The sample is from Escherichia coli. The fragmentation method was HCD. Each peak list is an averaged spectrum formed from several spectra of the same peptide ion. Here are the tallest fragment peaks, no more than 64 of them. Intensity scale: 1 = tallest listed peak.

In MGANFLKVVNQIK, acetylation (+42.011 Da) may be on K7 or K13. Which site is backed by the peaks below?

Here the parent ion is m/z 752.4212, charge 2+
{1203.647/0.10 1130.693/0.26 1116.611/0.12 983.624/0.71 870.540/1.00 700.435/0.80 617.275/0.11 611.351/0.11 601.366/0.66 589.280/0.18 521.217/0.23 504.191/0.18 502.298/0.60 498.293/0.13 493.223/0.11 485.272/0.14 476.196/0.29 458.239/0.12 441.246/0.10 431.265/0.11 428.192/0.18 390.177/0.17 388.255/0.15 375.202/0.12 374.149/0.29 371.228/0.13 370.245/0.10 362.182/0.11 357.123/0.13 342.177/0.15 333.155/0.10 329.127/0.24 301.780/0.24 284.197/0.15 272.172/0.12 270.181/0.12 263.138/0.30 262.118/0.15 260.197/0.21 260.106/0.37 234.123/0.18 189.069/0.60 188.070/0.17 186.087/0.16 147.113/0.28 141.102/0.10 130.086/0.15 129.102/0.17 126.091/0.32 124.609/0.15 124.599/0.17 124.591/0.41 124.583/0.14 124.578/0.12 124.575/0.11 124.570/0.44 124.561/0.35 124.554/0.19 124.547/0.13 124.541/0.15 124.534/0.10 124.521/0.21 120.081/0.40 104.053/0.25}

The site is K7, that is, MGANFLK(ac)VVNQIK. There is a fit between y4 at 502.298, y5 at 601.366 and y6 at 700.435 and K7, and none between y4 at 502.298, y5 at 601.366 and y6 at 700.435 and K13.

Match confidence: very high
Peak labels: 104.053 imm M | 120.081 imm F | 126.091 imm K(ac)-17 | 129.102 y1-18 | 130.086 y1-17 | 147.113 y1 | 186.087 internal-AN | 189.069 b2 | 234.123 internal-NF-28 | 260.106 b3 | 260.197 y2 | 262.118 internal-NF | 270.181 internal-K(ac)V | 284.197 internal-LK(ac) | 333.155 internal-ANF | 342.177 internal-VNQ | 357.123 b4-17 | 370.245 y3-18 | 371.228 y3-17 | 374.149 b4 | 375.202 internal-NFL | 388.255 y3 | 390.177 internal-GANF | 431.265 internal-FLK(ac) | 441.246 internal-VVNQ | 485.272 y4-17 | 493.223 a5 | 502.298 y4 | 504.191 b5-17 | 521.217 b5 | 601.366 y5 | 617.275 b6-17 | 700.435 y6 | 870.540 y7 | 983.624 y8 | 1130.693 y9